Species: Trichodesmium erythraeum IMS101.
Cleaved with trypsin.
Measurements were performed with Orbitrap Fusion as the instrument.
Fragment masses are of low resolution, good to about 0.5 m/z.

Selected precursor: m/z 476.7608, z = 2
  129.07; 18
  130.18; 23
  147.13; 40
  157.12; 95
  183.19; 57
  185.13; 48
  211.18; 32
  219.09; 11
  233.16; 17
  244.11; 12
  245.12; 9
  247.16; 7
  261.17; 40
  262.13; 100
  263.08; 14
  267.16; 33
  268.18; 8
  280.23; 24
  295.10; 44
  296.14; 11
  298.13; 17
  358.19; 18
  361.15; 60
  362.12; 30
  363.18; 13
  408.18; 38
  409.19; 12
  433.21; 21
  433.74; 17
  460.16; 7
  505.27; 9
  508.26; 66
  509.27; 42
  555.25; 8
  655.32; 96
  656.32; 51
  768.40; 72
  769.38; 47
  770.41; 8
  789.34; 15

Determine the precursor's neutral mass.
Mass (neutral) 951.507 Da, computed as (m/z − 1.00728) × 2.

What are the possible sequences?
1. SPLFFVDK, 99%

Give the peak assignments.
129.07 y1-H2O+, 147.13 y1+, 157.12 a2+, 185.13 b2+, 244.11 y2-H2O+, 262.13 y2+, 280.23 b3-H2O+, 298.13 b3+, 361.15 y3+, 433.21 y7++, 508.26 y4+, 655.32 y5+, 656.32 y5+ M+1, 768.40 y6+

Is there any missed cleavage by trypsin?
Count: 0.

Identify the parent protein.
Peptidase S9, prolyl oligopeptidase active site region (Tery_2052, Q113N1), residues 537 to 544.

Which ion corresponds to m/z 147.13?
The identity of the m/z 147.13 peak is y1+: the last residue (K), charge 1+.